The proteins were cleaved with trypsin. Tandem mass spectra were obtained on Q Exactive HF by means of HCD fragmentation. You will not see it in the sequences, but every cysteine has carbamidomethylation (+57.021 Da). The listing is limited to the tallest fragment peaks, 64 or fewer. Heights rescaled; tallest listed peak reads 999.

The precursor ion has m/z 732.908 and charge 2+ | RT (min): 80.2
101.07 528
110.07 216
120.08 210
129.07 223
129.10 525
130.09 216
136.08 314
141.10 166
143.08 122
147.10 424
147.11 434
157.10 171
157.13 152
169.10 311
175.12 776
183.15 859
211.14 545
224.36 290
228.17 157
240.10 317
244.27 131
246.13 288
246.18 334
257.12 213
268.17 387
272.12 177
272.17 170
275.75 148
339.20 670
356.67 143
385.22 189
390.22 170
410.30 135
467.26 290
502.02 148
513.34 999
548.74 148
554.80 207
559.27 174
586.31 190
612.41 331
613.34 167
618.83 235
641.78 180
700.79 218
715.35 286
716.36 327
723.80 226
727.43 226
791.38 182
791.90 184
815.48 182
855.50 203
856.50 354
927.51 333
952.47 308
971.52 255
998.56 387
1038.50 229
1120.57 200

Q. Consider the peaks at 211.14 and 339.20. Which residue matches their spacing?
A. Gap 128.06: glutamine (Q), residue mass 128.06.

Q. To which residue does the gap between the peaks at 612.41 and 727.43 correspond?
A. Between the peaks lies a gap of 115.02, matching aspartate (D), for which the residue mass is 115.03.

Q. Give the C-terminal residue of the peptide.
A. K (lysine).

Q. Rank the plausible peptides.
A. PLQQAAEDVPAVVK
Conf.: confident, 99%

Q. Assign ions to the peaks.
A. 513.34 y5; 183.15 a2; 339.20 b3; 211.14 b2; 101.07 imm(Q); 129.10 y1-H2O; 147.11 y1; 268.17 internal-VPA; 998.56 y10; 246.18 y2; 927.51 y9; 612.41 y6; 952.47 b9; 467.26 b4; 618.83 y12-H2O++; 727.43 y7; 130.09 y1-NH3; 554.80 y11-H2O++; 1120.57 b11; 272.12 internal-AAE; 228.17 y2-H2O

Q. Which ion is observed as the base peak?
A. m/z 513.34 is labelled y5, which refers to the last 5 residues (PAVVK), charge 1+.

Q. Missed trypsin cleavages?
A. No, none.

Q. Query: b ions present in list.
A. b2, b3, b4, b9 and b11.

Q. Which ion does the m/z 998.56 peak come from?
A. Identity of m/z 998.56: y10 - the last 10 residues (AAEDVPAVVK), charge 1+.